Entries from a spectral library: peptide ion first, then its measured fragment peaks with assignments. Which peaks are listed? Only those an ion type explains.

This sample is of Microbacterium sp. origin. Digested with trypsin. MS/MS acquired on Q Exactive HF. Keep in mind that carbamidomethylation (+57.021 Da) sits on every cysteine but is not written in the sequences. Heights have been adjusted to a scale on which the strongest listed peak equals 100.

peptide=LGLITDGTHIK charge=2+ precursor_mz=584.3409
86.10 | 100.0 (immonium L/I)
129.10 | 11.3 (y1-H2O)
143.12 | 8.0 (a2)
147.11 | 9.7 (y1)
171.11 | 29.4 (b2)
284.20 | 39.7 (b3)
670.35 | 9.8 (y6)
771.40 | 60.7 (y7)
884.49 | 36.9 (y8)
Probability: 0.99

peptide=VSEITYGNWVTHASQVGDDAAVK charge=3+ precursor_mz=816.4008
169.10 | 59.6 (b2-H2O)
187.11 | 24.8 (b2)
197.13 | 19.5 (internal IT-H2O)
199.07 | 15.0 (internal SE-H2O)
215.14 | 45.5 (internal IT)
217.08 | 17.9 (internal SE)
246.18 | 23.4 (y2)
298.14 | 100.0 (b3-H2O)
316.15 | 57.0 (b3)
317.22 | 14.5 (y3)
388.26 | 16.4 (y4)
675.33 | 16.7 (y7)
877.92 | 13.5 (y17++)
989.48 | 45.3 (y10)
1060.52 | 23.6 (y11)
1197.59 | 21.6 (y12)
1298.64 | 44.4 (y13)
Probability: 0.99

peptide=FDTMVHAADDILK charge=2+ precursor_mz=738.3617
110.07 | 31.8 (immonium H)
120.08 | 37.5 (immonium F)
129.10 | 45.8 (y1-H2O)
130.09 | 38.4 (y1-NH3)
147.11 | 55.9 (y1)
260.20 | 39.6 (y2)
263.10 | 50.3 (b2)
364.15 | 48.9 (b3)
745.41 | 43.8 (y7)
882.47 | 100.0 (y8)
1103.44 | 34.5 (b10)
Probability: 0.99